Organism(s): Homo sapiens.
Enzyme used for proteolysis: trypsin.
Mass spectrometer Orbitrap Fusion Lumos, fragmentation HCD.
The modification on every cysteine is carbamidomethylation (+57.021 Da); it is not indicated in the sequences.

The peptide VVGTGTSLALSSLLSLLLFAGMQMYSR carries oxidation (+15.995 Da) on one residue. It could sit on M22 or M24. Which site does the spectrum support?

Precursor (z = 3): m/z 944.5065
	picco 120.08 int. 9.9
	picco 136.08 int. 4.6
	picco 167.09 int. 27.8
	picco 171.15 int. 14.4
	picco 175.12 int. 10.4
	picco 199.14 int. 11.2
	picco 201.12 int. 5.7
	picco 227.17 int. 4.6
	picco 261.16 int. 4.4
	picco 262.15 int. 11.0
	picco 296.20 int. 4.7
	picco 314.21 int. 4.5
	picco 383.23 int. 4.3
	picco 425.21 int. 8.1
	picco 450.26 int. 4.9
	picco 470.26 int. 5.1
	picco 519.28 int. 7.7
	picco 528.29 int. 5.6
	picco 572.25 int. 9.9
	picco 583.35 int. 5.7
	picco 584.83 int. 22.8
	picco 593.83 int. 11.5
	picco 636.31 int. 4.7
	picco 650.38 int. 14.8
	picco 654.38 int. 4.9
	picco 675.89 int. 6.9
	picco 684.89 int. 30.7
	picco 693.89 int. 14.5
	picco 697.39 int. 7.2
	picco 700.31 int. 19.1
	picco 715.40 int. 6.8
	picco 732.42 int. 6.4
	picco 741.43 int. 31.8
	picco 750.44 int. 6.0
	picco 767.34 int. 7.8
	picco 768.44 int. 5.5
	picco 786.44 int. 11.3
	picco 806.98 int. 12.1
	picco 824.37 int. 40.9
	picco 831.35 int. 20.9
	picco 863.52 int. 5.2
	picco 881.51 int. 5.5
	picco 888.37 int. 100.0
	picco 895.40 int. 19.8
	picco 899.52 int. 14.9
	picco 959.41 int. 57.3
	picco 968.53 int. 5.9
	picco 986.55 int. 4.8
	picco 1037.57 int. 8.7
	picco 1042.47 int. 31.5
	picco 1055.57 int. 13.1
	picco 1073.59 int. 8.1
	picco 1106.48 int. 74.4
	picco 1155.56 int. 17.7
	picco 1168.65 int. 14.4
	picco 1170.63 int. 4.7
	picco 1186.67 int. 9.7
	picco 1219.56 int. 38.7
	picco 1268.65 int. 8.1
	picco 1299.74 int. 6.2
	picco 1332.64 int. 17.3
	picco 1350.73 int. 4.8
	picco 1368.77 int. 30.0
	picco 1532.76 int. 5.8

Putting the modification on M24 matches y4 at 572.25 and y5 at 700.31; putting it on M22 does not. The modification resides on M24; written in full, VVGTGTSLALSSLLSLLLFAGMQM(+15.99)YSR.

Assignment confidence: 0.99
What each peak is: 120.08 -> immonium F, 136.08 -> immonium Y, 171.15 -> a2, 175.12 -> y1, 199.14 -> b2, 201.12 -> int SL, 227.17 -> int LL, 261.16 -> int LF, 262.15 -> y2, 296.20 -> int SLL-H2O, 314.21 -> int SLL, 425.21 -> y3, 572.25 -> y4, 636.31 -> y5-CH4SO, 697.39 -> b8-H2O, 700.31 -> y5, 715.40 -> b8, 786.44 -> b9, 824.37 -> y7-CH4SO, 831.35 -> y6, 881.51 -> b10-H2O, 888.37 -> y7, 895.40 -> y8-CH4SO, 899.52 -> b10, 959.41 -> y8, 968.53 -> b11-H2O, 986.55 -> b11, 1042.47 -> y9-CH4SO, 1055.57 -> b12-H2O, 1073.59 -> b12, 1106.48 -> y9, 1155.56 -> y10-CH4SO, 1168.65 -> b13-H2O, 1186.67 -> b13, 1219.56 -> y10, 1299.74 -> b14, 1332.64 -> y11, 1368.77 -> b15-H2O, 1532.76 -> y13